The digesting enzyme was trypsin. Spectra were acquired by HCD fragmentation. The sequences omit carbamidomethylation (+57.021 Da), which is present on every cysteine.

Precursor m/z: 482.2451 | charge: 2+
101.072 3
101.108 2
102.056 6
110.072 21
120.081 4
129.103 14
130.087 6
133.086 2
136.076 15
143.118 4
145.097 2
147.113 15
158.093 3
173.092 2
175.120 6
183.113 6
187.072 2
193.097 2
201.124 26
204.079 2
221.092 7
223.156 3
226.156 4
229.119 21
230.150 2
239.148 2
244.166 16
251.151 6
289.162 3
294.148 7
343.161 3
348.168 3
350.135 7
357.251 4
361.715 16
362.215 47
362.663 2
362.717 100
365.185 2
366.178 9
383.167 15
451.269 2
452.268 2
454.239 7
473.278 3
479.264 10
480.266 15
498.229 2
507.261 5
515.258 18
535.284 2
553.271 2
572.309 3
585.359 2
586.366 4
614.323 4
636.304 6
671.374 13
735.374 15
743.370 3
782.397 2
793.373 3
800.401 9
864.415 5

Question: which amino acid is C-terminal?
K, that is, lysine.

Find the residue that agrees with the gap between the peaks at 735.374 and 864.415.
Here the gap is 129.041, a match for glutamate (E) with its residue mass of 129.043.

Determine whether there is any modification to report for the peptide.
Yes, report oxidation on M7.

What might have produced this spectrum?
VEVENVM(ox)K, 0.99

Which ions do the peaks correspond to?
101.11 = immonium K, 102.06 = immonium E, 129.10 = y(1)-H2O, 130.09 = y(1)-NH3, 147.11 = y(1), 201.12 = a(2), 229.12 = b(2), 230.15 = y(2)-CH4SO, 294.15 = y(2), 507.26 = y(4), 572.31 = y(5)-CH4SO, 636.30 = y(5), 671.37 = y(6)-CH4SO, 735.37 = y(6), 864.42 = y(7)